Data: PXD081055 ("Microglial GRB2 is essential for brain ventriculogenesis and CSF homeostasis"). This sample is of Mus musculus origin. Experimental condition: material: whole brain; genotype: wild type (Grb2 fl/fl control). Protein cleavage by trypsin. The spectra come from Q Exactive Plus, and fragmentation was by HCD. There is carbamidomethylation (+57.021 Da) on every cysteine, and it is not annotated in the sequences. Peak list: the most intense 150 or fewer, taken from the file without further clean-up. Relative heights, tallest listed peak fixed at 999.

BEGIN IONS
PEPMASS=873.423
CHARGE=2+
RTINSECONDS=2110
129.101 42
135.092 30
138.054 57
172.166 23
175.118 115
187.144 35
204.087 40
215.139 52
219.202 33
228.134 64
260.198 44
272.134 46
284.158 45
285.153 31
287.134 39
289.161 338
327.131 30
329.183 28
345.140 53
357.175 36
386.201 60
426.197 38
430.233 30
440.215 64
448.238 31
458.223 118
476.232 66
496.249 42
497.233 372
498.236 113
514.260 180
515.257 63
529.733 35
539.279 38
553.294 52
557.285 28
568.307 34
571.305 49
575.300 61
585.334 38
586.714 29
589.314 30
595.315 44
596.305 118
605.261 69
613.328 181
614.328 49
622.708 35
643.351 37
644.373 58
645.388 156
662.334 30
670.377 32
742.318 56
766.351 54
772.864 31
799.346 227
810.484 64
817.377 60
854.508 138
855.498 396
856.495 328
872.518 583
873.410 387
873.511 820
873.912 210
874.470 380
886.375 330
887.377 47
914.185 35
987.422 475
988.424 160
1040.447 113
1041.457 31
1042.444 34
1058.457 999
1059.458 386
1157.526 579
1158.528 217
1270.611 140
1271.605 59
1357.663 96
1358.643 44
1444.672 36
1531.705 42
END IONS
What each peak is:
- y1, 175.118
- y2, 289.161
- y5, 605.261
- y6, 742.318
- y7, 799.346
- y8, 886.375
- y9, 987.422
- y10, 1058.457
- y10^2, 529.733
- y11, 1157.526
- y12, 1270.611
- y14, 1444.672
- y15, 1531.705
- y15^2, 766.351
- b2, 215.139
- b5, 476.232
- b6, 589.314
- y2-NH3, 272.134
- y10-H2O, 1040.447
- b3-H2O, 284.158
- b5-H2O, 458.223
- b7-H2O, 670.377
- a2, 187.144
- a5, 448.238
- y8 13C, 887.377
- y9 13C, 988.424
- y10-H2O 13C, 1041.457
- y10 13C, 1059.458
- y11 13C, 1158.528
- y12 13C, 1271.605
Best match: ITSSSLVATSGHSNDNR
How sure: high, 99%
Alternatives: none
Chemical formula: C69H116N24O29
Theoretical neutral mass: 1744.8340 Da
Matched intensity: 45%
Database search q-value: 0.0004